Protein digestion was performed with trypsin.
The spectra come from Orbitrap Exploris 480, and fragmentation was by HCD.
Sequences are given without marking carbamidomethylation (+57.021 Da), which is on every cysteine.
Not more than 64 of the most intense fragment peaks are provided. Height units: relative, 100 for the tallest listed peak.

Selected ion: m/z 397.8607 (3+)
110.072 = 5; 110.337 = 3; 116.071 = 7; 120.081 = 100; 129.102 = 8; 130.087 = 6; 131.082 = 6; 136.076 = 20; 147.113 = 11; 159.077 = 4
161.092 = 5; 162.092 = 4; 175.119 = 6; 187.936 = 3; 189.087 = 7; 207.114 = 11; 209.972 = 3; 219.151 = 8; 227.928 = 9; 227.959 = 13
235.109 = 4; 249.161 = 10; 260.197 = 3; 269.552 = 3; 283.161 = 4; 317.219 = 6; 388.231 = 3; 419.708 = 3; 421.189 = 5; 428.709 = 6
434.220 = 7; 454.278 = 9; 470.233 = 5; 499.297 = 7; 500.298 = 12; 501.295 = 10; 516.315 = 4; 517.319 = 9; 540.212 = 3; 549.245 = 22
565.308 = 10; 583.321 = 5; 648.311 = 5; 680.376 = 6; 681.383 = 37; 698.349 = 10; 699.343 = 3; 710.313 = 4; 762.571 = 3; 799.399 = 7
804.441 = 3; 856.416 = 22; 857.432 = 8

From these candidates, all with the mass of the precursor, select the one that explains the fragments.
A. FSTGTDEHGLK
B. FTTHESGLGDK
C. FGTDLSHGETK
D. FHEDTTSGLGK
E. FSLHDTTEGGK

FSTGTDEHGLK, candidate A.

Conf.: 0.99
Assignments:
imm. F	120.081
y(8)	856.416
a(2)	207.114
y(1)	147.113
y(6)	698.349
y(5)-H2O	565.308
y(4)	454.278
y(1)-H2O	129.102
y(7)	799.399
internal ST	189.087
y(8)^2	428.709
internal TG-CO	131.082
y(3)	317.219
y(1)-NH3	130.087
y(9)-H2O^2	470.233
y(5)	583.321
imm. H	110.072
internal ST-CO	161.092
b(2)	235.109
internal TG	159.077
y(5)-H2O^2	283.161
y(2)	260.197
y(8)-H2O^2	419.708